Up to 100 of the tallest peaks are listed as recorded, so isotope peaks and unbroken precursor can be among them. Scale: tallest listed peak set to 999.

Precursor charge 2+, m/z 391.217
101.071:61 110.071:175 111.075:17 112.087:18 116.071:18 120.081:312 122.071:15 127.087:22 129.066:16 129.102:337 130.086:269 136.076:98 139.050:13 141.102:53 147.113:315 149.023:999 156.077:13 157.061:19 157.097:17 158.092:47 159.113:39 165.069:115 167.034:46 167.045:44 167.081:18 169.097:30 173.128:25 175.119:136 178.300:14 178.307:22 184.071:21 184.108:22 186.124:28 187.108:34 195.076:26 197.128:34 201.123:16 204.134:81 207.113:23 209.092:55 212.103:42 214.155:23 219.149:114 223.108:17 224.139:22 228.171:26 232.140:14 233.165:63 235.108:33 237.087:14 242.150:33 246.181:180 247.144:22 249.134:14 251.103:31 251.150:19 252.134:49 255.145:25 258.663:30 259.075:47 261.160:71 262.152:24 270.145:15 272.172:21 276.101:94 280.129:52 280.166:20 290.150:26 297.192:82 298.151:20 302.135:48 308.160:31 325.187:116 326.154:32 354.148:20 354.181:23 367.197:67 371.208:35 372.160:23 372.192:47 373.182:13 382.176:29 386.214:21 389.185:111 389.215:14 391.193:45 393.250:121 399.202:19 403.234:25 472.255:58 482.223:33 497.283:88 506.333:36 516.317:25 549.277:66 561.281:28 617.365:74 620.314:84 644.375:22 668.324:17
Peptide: SMGIFVK
Match confidence: very likely, 90%
Not ruled out: none close
Mods: none | Chemical formula: C36H60N8O9S | Calculated monoisotopic mass: 780.4204 Da | Explained intensity: 29% | Cleavages seen: 4 of 6 | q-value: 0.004 | Termini: one end was not made by the enzyme | Order not fixed by the main ion series: S1-G3
Identified fragments:
y_1: 147.113
y_2: 246.181
y_3: 393.250
y_4: 506.333
b_3: 276.101
b_4: 389.185
y_1-H2O: 129.102
y_1-NH3: 130.086
y_2-H2O: 228.171
imm F: 120.081

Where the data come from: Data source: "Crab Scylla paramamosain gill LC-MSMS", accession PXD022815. The biological source of the sample is Scylla paramamosain. Proteins were cut into peptides with trypsin. Acquisition details: instrument Orbitrap Fusion Lumos, fragmentation HCD.